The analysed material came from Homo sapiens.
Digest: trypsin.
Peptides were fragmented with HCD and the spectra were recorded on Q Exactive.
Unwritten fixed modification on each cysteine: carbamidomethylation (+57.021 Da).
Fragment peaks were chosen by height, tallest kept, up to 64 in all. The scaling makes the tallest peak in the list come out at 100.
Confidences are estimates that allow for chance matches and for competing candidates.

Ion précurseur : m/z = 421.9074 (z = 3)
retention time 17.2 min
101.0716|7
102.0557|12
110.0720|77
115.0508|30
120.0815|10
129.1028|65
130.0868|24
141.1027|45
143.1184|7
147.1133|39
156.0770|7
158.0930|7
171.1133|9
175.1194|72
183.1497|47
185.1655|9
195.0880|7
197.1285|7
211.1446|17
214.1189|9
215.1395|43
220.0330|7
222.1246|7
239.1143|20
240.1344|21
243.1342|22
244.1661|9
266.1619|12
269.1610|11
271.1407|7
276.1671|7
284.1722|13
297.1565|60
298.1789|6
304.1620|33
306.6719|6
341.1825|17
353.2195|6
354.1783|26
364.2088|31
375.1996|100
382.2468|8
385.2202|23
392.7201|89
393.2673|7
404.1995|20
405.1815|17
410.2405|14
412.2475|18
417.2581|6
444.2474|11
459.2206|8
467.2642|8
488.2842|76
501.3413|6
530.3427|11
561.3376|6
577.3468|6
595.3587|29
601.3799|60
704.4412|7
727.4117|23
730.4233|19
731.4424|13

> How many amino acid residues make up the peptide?
10 residues long.

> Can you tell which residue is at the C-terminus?
Lysine (K).

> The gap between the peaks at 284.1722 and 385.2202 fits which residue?
The gap is 101.0480, which matches threonine (T), residue mass 101.0477.

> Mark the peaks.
{"147.1133": "y(1) +K", "284.1722": "y(2) +H", "385.2202": "y(3) +T", "595.3587": "y(5) +PI", "211.1446": "b(2) +PL", "298.1789": "b(3) +S", "129.1028": "y(1)-H2O", "130.0868": "y(1)-NH3", "266.1619": "y(2)-H2O", "577.3468": "y(5)-H2O", "375.1996": "b(6)-NH3^2", "183.1497": "a(2)", "459.2206": "SEK[GG] internal", "102.0557": "E immonium", "110.0720": "H immonium"}

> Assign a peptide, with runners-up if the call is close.
PLSEK[GG]PITHK
Chance of being right: 99%
Lower-ranked matches: n/a